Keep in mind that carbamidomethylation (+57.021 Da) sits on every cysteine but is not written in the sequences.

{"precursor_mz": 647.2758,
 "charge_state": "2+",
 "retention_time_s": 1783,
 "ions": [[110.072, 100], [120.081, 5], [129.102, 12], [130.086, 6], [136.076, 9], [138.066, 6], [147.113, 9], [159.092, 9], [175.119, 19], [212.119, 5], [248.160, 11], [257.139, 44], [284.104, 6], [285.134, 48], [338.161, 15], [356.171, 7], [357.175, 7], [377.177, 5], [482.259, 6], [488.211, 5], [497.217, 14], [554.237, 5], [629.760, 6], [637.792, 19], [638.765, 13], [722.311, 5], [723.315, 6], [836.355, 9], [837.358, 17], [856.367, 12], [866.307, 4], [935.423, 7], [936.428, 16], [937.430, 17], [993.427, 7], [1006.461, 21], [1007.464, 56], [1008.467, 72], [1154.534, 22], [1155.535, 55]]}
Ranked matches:
  WNHSDGDAYTK (high)
Mods: none
Formula: C56H76N16O20
Share of listed intensity explained: 32%
Organism: Segatella baroniae
Measured neutral mass: 1292.537 Da
Stretches of unproven order: S4-D7, A8-Y9
Interpreted peaks: 110.07 is imm(H) | 129.10 is y1-18 | 130.09 is y1-17 | 136.08 is imm(Y) | 147.11 is y1 | 159.09 is imm(W) | 248.16 is y2 | 284.10 is b2-17 | 482.26 is y4 | 488.21 is y9-18^2 | 497.22 is y9^2 | 554.24 is y10^2 | 638.77 is p-17^2 | 856.37 is y8 | 866.31 is b8-17 | 993.43 is y9

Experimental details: The biological source of the sample is Segatella baroniae B14. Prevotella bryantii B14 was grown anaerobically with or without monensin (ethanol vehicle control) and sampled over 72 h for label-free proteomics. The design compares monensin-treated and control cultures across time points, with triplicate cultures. The sample: strain: B14; material: cells; medium: M2-B. Digestion protease: trypsin. Precursors were fragmented using HCD; instrument: Q Exactive HF.